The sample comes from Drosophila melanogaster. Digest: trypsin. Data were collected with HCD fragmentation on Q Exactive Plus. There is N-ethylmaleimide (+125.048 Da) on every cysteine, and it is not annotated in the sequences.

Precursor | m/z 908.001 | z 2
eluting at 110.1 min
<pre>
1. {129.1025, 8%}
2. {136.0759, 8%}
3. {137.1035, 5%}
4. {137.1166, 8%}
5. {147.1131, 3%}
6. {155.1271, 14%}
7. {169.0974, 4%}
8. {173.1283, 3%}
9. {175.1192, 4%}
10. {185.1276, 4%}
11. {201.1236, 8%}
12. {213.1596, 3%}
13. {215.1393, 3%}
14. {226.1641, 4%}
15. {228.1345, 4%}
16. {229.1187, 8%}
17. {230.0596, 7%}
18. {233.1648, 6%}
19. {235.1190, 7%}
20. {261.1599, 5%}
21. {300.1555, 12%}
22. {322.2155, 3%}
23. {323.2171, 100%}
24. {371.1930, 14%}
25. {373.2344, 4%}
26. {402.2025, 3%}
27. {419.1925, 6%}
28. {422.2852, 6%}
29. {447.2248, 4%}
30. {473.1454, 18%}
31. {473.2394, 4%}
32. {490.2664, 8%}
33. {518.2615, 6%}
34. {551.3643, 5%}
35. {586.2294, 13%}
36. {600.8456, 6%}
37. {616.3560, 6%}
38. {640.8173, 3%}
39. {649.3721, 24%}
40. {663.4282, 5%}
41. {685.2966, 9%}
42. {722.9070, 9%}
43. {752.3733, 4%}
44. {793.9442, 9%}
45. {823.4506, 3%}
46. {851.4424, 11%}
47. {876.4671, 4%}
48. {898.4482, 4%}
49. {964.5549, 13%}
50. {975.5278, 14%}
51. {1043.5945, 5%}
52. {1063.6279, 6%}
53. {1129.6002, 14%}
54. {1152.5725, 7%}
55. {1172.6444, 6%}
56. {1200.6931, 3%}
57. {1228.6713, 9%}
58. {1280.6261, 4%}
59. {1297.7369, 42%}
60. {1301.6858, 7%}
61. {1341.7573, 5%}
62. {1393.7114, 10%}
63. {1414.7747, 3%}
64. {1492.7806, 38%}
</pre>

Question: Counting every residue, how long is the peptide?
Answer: It has 17 residues.

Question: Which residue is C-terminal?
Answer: Lysine, i.e. K.

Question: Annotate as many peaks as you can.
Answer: 155.1271 [y1 +K[Label:13C(6)15N(2)]] | 226.1641 [y2 +A] | 323.2171 [y3 +P] | 422.2852 [y4 +V] | 663.4282 [y6 +QL] | 964.5549 [y9 +SVD] | 1063.6279 [y10 +V] | 1200.6931 [y11 +H] | 600.8456 [y11^2] | 1297.7369 [y12 +P] | 649.3721 [y12^2] | 722.9070 [y13^2 +F] | 793.9442 [y15^2 +AA] | 229.1187 [b2 +VE] | 300.1555 [b3 +A] | 371.1930 [b4 +A] | 518.2615 [b5 +F] | 752.3733 [b7 +PH] | 851.4424 [b8 +V] | 1152.5725 [b11 +SVD] | 1280.6261 [b12 +Q] | 640.8173 [b12^2] | 1393.7114 [b13 +L] | 1492.7806 [b14 +V] | 137.1166 [y1-18] | 201.1236 [a2] | 490.2664 [a5] | 823.4506 [a8] | 169.0974 [internal-PA] | 213.1596 [internal-LV] | 235.1190 [internal-PH] | 419.1925 [internal-EAAF]

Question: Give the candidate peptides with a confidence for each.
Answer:
1) VEAAFPHVSVDQLVPAK[Label:13C(6)15N(2)], confident, 99%

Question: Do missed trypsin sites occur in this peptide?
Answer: The peptide contains none.

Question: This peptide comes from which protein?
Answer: Ligatin (eIF2D, Q9GU72), residues 26 to 42.

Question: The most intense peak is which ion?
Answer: The peak at m/z 323.2171 belongs to y3, i.e. the last 3 residues (PAK), charge 1+.